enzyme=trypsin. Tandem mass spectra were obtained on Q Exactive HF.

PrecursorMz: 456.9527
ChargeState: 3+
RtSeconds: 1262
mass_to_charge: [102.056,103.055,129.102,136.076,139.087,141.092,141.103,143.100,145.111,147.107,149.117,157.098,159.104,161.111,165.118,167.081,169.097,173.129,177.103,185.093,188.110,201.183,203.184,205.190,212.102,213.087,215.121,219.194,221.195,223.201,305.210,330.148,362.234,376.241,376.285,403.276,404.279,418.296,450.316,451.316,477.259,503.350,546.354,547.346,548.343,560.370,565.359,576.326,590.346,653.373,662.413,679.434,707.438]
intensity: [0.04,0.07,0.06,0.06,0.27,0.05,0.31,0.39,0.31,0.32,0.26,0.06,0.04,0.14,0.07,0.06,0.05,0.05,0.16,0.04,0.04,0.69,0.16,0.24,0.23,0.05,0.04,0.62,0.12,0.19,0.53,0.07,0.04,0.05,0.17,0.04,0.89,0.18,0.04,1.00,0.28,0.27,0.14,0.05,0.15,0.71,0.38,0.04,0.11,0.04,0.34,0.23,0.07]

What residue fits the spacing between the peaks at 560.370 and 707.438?
The interval measures 147.068 and matches phenylalanine (F), residue mass 147.068.

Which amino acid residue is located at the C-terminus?
Lysine (K).

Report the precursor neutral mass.
(m/z − 1.00728) × 3 = 1367.836 Da.

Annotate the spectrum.
  451.316 y1
  565.359 y2
  662.413 y3
  404.279 b1
  503.350 b2
  560.370 b3
  707.438 b4
  547.346 y2-H2O
  376.285 a1
  305.210 tag ion

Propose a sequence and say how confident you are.
(itraq8)-VVGFPNK(itraq8) (99%)

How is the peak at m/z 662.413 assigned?
m/z 662.413: y3, the last 3 residues (PNK), charge 1+.